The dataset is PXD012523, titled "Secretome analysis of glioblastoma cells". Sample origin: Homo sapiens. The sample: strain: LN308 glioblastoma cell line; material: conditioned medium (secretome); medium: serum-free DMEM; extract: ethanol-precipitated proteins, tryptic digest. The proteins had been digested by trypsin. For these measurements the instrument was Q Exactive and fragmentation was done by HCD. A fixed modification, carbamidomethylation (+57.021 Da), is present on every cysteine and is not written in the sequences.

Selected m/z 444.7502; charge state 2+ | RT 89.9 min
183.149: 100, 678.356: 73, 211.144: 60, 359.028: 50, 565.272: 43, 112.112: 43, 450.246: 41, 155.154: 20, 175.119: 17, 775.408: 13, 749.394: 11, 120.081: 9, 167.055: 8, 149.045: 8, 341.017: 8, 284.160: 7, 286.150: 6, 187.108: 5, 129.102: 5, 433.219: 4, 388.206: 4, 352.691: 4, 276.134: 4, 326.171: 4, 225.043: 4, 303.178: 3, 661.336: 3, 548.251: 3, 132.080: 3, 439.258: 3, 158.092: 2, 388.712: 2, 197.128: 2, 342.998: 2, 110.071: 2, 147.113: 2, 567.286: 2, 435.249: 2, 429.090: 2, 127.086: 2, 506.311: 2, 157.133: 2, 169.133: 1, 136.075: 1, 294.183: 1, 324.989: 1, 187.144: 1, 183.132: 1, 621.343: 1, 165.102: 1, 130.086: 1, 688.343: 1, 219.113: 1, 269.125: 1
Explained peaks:
| m/z | ion |
|---|---|
| 175.119 | y1 |
| 303.178 | y2 |
| 450.246 | y3 |
| 565.272 | y4 |
| 678.356 | y5 |
| 749.394 | y6 |
| 211.144 | b2 |
| 439.258 | b4 |
| 158.092 | y1-17 |
| 286.150 | y2-17 |
| 433.219 | y3-17 |
| 548.251 | y4-17 |
| 661.336 | y5-17 |
| 112.112 | a1 |
| 183.149 | a2 |
| 276.134 | int FQ |
| 120.081 | imm. F |
Leading candidate: (+26)-IALDFQR
Confidence: medium
Alternative assignments: none
Precursor neutral mass: 887.486 Da